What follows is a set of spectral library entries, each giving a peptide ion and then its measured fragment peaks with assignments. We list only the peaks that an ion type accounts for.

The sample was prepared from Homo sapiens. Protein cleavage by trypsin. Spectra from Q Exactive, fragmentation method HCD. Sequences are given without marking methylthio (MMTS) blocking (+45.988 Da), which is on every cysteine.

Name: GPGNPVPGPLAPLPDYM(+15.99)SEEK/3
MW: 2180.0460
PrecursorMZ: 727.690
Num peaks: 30
155.081 46 b2+
172.071 46 internal-GN
183.149 413 internal-PL-CO
185.091 60 internal-PD-CO
197.128 47 internal-PV
211.144 165 internal-PL
213.086 136 internal-PD
276.154 66 y2+
326.145 179 b4+
365.218 50 internal-PGPL
436.254 266 internal-PGPLA
492.225 50 y4+
505.236 204 b6-NH3+
507.706 416 y8++
522.265 197 b6+
575.263 68 y5-CH4SO+
659.310 126 b8-NH3+
676.341 688 b8+
738.328 122 y6-CH4SO+
802.325 198 y6+
853.356 52 y7-CH4SO+
886.480 315 b10+
917.346 126 y7+
950.410 660 y8-CH4SO+
957.517 588 b11+
1014.404 999 y8+
1063.491 49 y9-CH4SO+
1160.538 173 y10-CH4SO+
1167.637 55 b13+
1224.557 268 y10+
Conf.: 98%

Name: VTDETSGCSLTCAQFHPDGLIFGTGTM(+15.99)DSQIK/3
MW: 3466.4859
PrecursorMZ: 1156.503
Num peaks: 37
245.076 636 internal-DE
298.140 519 b3-H2O+
316.150 486 b3+
328.113 451 internal-TDE-H2O
346.124 928 internal-TDE
417.198 369 a4+
427.182 206 b4-H2O+
445.193 492 b4+
447.171 390 internal-TDET
475.287 833 y4+
528.227 295 b5-H2O+
546.238 288 b5+
615.260 274 b6-H2O+
831.423 150 y8-CH4SO+
895.413 203 y8+
989.487 214 y10-CH4SO+
990.474 203 y18++
996.467 155 y9+
1053.488 584 y10+
1136.554 266 y11-CH4SO+
1164.527 459 y21++
1183.048 266 y22-CH4SO++
1183.552 428 y22-CH4SO++ isotope
1200.557 616 y11+
1215.049 600 y22++
1306.601 224 y24-NH3++
1313.650 310 y12+
1386.122 427 y26-CH4SO++
1389.604 382 y25++
1418.117 596 y26++
1429.631 306 y27-CH4SO++
1453.129 228 y27-NH3++
1461.638 661 y27++
1483.746 581 y14+
1634.198 141 y30++
1695.825 999 y16+
1832.882 266 y17+
Conf.: 99%

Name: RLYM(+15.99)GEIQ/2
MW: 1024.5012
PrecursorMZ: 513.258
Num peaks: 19
84.045 265 imm E-H2O
86.097 561 imm L/I
101.071 64 imm Q
102.055 148 imm E
130.049 596 y1-NH3+
136.075 65 imm Y
147.076 999 y1+
260.160 147 y2+
270.190 50 b2+
405.260 38 a3+
433.253 56 b3+
580.289 122 b4+
637.306 134 b5+
702.356 443 b6-CH4SO+
738.360 116 a6+
766.353 519 b6+
815.439 47 b7-CH4SO+
851.444 67 a7+
879.442 63 b7+
Conf.: 99%

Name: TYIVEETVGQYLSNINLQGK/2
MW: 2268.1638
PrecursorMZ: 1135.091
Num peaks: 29
201.123 55 internal-TV
204.134 175 y2+
213.160 45 internal-IV
228.135 66 internal-NI
229.118 54 internal-VE
237.123 448 a2+
265.118 611 b2+
314.181 112 y3-H2O+
315.166 188 y3-NH3+
332.191 165 y3+
356.191 57 internal-NLQ
378.202 403 b3+
445.277 234 y4+
477.268 74 b4+
542.296 77 y5-NH3+
559.320 455 y5+
672.402 65 y6+
735.358 87 b6+
786.449 193 y7+
818.396 227 b7-H2O+
873.478 589 y8+
917.458 177 b8-H2O+
986.560 330 y9+
1149.627 260 y10+
1277.685 97 y11+
1317.676 81 y12-NH3+
1318.690 95 y12-NH3+ isotope
1334.705 999 y12+
1433.779 177 y13+
Conf.: 99%

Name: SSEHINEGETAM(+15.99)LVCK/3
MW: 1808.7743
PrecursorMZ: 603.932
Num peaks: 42
129.102 280 y1-H2O+
130.086 210 y1-NH3+
145.097 181 internal-TA-CO
147.076 90 a2+
147.112 389 y1+
173.092 176 internal-TA
175.071 91 b2+
187.071 269 internal-EG
219.079 175 internal-AM(+15.99)
244.092 157 internal-NE
249.098 95 internal-EH-H2O
261.126 89 internal-M(+15.99)L
267.108 236 internal-EH
278.099 75 y2-H2O+
296.109 907 y2+
320.125 159 internal-TAM(+15.99)
332.162 168 internal-AM(+15.99)L
354.140 88 internal-SEH
360.193 203 internal-M(+15.99)LV
380.190 73 internal-EHI
395.176 556 y3+
414.193 80 y7++
433.211 83 internal-TAM(+15.99)L
441.171 999 b4+
508.262 432 y4+
526.258 307 a5+
533.723 147 b10-H2O++
554.254 815 b5+
591.297 323 y5-CH4SO+
650.288 88 b6-H2O+
655.296 642 y5+
662.335 513 y6-CH4SO+
668.297 604 b6+
726.331 774 y6+
763.383 672 y7-CH4SO+
797.339 388 b7+
827.380 794 y7+
837.336 99 b8-NH3+
854.365 530 b8+
966.378 81 b9-NH3+
983.399 342 b9+
1066.443 95 b10-H2O+
Conf.: 99%

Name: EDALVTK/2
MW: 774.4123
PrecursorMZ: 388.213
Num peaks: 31
72.081 237 imm V
74.061 50 imm T
84.045 235 imm E-H2O
84.081 226 imm K-NH3
86.097 999 imm L/I
88.040 27 imm D
101.108 25 imm K
102.055 167 a1+
129.102 284 y1-H2O+
130.086 168 y1-NH3+
147.112 380 y1+
157.133 63 internal-AL-CO
173.128 138 internal-VT-CO
183.112 51 internal-VT-H2O
185.128 61 internal-AL
185.164 44 internal-LV-CO
201.123 83 internal-VT
213.159 31 internal-LV
217.081 26 a2+
227.065 84 b2-H2O+
230.149 88 y2-H2O+
245.076 25 b2+
248.159 554 y2+
298.102 35 b3-H2O+
300.155 30 internal-DAL
329.217 28 y3-H2O+
347.227 323 y3+
411.186 40 b4-H2O+
460.312 110 y4+
531.349 81 y5+
646.373 26 y6+
Conf.: 99%